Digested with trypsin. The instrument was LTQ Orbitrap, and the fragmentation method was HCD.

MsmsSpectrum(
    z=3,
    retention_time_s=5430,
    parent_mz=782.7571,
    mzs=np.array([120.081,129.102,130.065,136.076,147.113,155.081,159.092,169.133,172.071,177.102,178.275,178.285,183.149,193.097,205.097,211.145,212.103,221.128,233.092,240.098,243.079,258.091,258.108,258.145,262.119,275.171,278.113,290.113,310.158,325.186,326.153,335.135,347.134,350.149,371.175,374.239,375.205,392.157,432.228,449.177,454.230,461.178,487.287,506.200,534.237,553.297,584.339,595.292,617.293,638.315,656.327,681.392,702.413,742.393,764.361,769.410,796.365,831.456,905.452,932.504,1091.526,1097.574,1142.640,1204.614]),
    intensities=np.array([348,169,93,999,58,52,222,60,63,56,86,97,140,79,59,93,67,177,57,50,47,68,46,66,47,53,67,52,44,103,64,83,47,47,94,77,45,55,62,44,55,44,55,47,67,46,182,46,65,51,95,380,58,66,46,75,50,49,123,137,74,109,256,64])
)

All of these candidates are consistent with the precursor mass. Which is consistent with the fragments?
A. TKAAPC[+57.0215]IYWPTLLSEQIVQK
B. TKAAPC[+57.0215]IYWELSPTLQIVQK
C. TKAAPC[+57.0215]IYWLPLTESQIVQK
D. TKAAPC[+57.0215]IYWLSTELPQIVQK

(C)
b and y ions with a match: 7 for A, 6 for B, 11 for C and 8 for D.

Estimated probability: 99%
Peak assignments: 147.113 y1, 275.171 y2, 374.239 y3, 702.413 y6, 831.456 y7, 932.504 y8, 1142.640 y10, 742.393 b7, 905.452 b8, 1091.526 b9, 1204.614 b10, 129.102 y1-H2O, 258.145 y2-NH3, 371.175 PC[+57.0215]I internal, 534.237 PC[+57.0215]IY internal, 656.327 PLTESQ internal, 136.076 immonium Y, 159.092 immonium W